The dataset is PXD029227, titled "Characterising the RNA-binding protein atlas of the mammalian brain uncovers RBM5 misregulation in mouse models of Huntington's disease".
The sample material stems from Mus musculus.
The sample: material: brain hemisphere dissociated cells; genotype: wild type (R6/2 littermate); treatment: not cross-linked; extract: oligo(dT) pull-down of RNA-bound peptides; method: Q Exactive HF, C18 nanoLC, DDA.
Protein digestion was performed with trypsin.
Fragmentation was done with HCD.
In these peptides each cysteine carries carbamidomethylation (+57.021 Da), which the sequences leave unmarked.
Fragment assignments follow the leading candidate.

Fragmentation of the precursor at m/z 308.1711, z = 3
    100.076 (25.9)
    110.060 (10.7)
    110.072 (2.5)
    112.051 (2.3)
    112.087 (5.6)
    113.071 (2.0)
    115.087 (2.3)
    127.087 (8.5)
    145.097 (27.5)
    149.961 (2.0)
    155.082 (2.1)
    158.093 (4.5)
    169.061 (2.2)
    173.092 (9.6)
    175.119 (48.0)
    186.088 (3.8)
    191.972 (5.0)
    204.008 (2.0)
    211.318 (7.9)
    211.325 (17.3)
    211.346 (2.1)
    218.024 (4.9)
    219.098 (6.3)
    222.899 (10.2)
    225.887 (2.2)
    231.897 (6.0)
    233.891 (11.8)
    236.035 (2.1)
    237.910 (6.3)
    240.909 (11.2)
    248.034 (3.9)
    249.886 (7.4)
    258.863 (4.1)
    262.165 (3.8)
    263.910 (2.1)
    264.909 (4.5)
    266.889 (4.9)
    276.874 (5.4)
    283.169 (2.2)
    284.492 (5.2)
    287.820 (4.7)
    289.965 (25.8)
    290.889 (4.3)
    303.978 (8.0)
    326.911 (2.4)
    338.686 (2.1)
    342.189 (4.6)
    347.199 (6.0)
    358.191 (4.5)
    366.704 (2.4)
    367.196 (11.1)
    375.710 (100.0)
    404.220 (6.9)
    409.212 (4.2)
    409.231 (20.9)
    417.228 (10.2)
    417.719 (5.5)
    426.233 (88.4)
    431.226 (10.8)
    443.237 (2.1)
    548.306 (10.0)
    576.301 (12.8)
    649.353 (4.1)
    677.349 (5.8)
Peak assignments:
* 175.119 = y1
* 409.231 = y3
* 283.169 = y4 2+
* 347.199 = y5 2+
* 375.710 = y6 2+
* 426.233 = y7 2+
* 284.492 = y7 3+
* 173.092 = b2
* 158.093 = y1-NH3
* 548.306 = y4-NH3
* 338.686 = y5-NH3 2+
* 367.196 = y6-NH3 2+
* 417.228 = y7-H2O 2+
* 417.719 = y7-NH3 2+
* 155.082 = b2-H2O
* 145.097 = a2
* 186.088 = int(GQ)
* 342.189 = int(GQR)
* 443.237 = int(TGQR)
* 110.072 = imm. H
* 112.087 = imm. R-NH3
Best match: ATGQRPHR
Conf.: high
PTMs: none
Monoisotopic mass: 921.4893 Da
Precursor mass error: +2.4 ppm
Intensity explained: 57%
Source protein: Tryptophan--tRNA ligase, cytoplasmic (Wars1, P32921)
Protein positions: 127-134
Species: Mus musculus
Neutral mass: 921.491 Da
Order not fixed by the main ion series: P6-H7